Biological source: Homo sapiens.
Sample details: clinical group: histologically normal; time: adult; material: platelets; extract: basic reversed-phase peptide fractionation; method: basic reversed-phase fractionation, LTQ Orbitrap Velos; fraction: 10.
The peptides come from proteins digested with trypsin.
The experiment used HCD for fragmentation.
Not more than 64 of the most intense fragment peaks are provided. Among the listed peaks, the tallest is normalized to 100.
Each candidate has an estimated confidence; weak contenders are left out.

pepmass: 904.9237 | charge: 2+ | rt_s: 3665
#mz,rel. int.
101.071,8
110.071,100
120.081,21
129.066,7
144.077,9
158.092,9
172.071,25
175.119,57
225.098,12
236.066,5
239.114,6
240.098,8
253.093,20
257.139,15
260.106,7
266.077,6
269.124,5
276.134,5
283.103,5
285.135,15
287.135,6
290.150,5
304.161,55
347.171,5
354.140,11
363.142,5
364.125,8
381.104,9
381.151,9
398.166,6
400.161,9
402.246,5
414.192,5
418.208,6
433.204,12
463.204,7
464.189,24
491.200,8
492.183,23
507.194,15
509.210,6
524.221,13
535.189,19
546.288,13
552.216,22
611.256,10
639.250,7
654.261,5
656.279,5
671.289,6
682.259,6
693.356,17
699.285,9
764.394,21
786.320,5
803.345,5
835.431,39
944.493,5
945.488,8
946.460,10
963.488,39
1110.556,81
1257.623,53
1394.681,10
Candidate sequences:
- [Carbamyl]-QQDHFFQAAFLEER | 99%
Modified residues: carbamylation on the N-terminus
Formula: C81H113N23O25
Calculated monoisotopic mass: 1807.8278 Da
Cleavages seen: 12 of 13
Measured neutral mass: 1807.833 Da
Residues the ladder does not order: Q2-D3
Assignments: 175.119 [y1], 304.161 [y2], 433.204 [y3], 546.288 [y4], 693.356 [y5], 764.394 [y6], 835.431 [y7], 963.488 [y8], 1110.556 [y9], 1257.623 [y10], 1394.681 [y11], 172.071 [b1], 552.216 [b4], 699.285 [b5], 158.092 [y1-NH3], 287.135 [y2-NH3], 946.460 [y8-NH3], 283.103 [b2-NH3], 535.189 [b4-NH3], 682.259 [b5-NH3], 144.077 [a1], 524.221 [a4], 671.289 [a5], 225.098 [internal DH-CO], 253.093 [internal DH], 257.139 [internal HF-CO], 276.134 [internal FQ], 285.135 [internal HF], 290.150 [internal AAF], 347.171 [internal FQA], 381.151 [internal QDH], 400.161 [internal DHF], 418.208 [internal FQAA], 101.071 [Q immonium], 110.071 [H immonium], 120.081 [F immonium]